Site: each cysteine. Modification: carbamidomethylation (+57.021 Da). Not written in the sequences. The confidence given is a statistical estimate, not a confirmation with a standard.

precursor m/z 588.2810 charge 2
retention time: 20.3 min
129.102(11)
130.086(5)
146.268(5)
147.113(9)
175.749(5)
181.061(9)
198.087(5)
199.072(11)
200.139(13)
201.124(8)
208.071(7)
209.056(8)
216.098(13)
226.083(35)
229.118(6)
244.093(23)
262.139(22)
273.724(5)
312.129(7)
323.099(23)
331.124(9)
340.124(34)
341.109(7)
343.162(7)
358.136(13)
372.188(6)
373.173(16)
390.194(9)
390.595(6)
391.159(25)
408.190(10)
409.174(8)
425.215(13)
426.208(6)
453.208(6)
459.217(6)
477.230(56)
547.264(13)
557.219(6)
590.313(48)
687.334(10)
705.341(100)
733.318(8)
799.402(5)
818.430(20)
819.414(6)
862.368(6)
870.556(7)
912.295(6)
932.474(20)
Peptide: ENNIDLSQDK
Estimated probability: 99%
Next best: nothing close
Modifications: none; Mass error: +0.7 ppm; Matched intensity: 69%
Peak identities: [(147.113, "y1 +K"), (262.139, "y2 +D"), (390.194, "y3 +Q"), (477.230, "y4 +S"), (590.313, "y5 +L"), (705.341, "y6 +D"), (818.430, "y7 +I"), (932.474, "y8 +N"), (244.093, "b2 +EN"), (358.136, "b3 +N"), (129.102, "y1-H2O"), (130.086, "y1-NH3"), (372.188, "y3-H2O"), (373.173, "y3-NH3"), (459.217, "y4-H2O"), (687.334, "y6-H2O"), (226.083, "b2-H2O"), (340.124, "b3-H2O"), (341.109, "b3-NH3"), (453.208, "b4-H2O"), (216.098, "a2"), (201.124, "internal LS"), (229.118, "internal ID"), (331.124, "internal SQD"), (343.162, "internal NID")]

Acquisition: enzyme=trypsin. Recorded with HCD fragmentation (instrument: Q Exactive HF).